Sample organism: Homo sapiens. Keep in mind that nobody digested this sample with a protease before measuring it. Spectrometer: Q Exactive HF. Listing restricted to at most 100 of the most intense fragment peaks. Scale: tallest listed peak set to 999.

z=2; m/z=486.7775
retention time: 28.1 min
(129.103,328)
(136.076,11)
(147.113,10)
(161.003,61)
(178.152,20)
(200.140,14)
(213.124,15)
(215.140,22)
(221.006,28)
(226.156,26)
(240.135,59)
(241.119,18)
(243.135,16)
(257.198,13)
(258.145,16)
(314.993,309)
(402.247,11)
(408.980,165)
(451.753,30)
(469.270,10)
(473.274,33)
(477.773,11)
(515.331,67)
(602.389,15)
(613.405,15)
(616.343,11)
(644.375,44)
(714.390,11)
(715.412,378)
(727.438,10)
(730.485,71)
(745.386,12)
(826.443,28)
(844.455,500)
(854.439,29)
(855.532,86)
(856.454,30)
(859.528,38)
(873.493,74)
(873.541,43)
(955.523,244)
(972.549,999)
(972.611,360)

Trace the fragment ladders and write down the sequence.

For the precursor at m/z 486.7775 in charge state 2+, the neutral mass is 971.540 Da.

y-ion ladder, read starting at the C-terminus, from H2O plus a proton (19.018):
y? 402.247: +383.229 = a gap that this step does not resolve
y? 515.331: +113.084 = L/I
y? 644.375: +129.044 = E
y? 715.412: +71.037 = A
y? 844.455: +129.043 = E
Going from the last y ion to the whole peptide (MH+): 128.09 = K

Together the steps give KEAEL[gap 383.229], with each open stretch written as its mass. Each L may be isoleucine.

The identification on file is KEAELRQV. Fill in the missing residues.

383.229 = RQV (calculated 383.228)
Peptide mass: 971.540 Da (calculated).

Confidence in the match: 98%
Peak labels: 240.135 is b2-H2O | 241.119 is b2-NH3 | 258.145 is b2 | 402.247 is y3 | 477.773 is precursor-H2O++ | 515.331 is y4 | 644.375 is y5 | 715.412 is y6 | 826.443 is y7-H2O | 844.455 is y7 | 972.549 is precursor